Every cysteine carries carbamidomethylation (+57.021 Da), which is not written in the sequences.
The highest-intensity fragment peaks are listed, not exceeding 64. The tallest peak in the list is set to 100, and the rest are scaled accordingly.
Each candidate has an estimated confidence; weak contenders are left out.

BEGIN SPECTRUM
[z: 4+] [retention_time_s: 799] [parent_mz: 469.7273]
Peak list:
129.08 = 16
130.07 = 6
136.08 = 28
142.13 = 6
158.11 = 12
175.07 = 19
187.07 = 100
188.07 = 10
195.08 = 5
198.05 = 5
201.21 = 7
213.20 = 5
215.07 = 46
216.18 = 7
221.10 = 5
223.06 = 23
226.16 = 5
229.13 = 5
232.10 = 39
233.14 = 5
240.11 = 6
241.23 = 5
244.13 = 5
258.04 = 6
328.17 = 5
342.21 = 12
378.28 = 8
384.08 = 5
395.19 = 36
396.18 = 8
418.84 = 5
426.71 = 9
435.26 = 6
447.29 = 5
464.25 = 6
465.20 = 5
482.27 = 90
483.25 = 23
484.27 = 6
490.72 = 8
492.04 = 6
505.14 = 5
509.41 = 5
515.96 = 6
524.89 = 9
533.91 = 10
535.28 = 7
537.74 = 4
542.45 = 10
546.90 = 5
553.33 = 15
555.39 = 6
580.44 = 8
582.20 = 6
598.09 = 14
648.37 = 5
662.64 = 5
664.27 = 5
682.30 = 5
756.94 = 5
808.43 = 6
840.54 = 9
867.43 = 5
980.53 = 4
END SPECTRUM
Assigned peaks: 136.08 imm Y, 158.11 y1-NH3, 175.07 y1, 187.07 a2, 215.07 b2, 232.10 y2, 328.17 b3, 395.19 y3, 396.18 y3 13C, 464.25 y4-H2O, 482.27 y4, 483.25 y4 13C, 524.89 b9-H2O(2+), 533.91 b9(2+), 535.28 y5-H2O, 553.33 y5, 598.09 b10(2+), 664.27 y6-H2O, 808.43 a7
First choice: DVIDKQHTEQEASYGR (very strong, 99%)
Modified residues: none; Molecular formula: C78H122N24O30; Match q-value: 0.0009; Protein match: Unconventional myosin-Id (MYO1D, A0A0B8RTG1); Organism: Sus scrofa; Order not shown by the fragments: D1-V2, D4-E9

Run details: This sample is of Sus scrofa domesticus origin. Conditions of this sample: strain: Yorkshire; material: seminal plasma extracellular vesicles; extract: ultracentrifugation-isolated vesicles, urea lysis, FASP trypsin digest. For digestion, trypsin was used. Instrument = Orbitrap Fusion; fragmentation = HCD. Fragments were measured at unit resolution, so match them within 0.5 m/z.